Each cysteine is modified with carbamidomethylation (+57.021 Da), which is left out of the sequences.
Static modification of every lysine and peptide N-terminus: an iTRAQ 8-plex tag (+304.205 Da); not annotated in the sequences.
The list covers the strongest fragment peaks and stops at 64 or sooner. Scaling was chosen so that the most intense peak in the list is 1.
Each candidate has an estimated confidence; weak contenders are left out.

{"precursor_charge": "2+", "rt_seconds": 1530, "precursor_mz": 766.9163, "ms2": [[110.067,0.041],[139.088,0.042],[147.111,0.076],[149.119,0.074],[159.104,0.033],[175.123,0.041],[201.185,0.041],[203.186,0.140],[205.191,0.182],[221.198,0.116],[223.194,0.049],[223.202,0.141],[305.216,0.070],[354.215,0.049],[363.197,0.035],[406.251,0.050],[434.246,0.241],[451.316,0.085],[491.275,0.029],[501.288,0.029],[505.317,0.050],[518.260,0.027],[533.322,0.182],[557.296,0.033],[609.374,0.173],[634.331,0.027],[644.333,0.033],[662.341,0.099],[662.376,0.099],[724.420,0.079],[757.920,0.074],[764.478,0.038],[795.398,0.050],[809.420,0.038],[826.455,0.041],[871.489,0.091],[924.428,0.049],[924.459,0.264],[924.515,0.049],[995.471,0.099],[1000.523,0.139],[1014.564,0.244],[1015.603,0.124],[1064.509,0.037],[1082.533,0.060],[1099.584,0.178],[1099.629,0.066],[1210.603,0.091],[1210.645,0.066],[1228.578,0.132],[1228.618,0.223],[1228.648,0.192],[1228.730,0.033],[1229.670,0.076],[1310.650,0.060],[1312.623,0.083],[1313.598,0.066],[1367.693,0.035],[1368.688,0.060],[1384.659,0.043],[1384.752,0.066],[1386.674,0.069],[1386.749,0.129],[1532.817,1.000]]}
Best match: EVEFDASK
Assignment confidence: 99%
Error: -10.6 ppm
Share of listed intensity explained: 21%
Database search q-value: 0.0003
Assignments: 451.32: y1, 533.32: b2, 662.38: b3, 724.42: y4, 757.92: prec-18^2, 809.42: b4, 871.49: y5, 924.46: b5, 1000.52: y6, 1064.51: b7-18, 1082.53: b7, 1099.58: y7

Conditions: The material is from Felis catus. Sample details: time: 7 days post-infection. The protease here was trypsin. The mass spectrometer used for acquisition was TripleTOF 5600.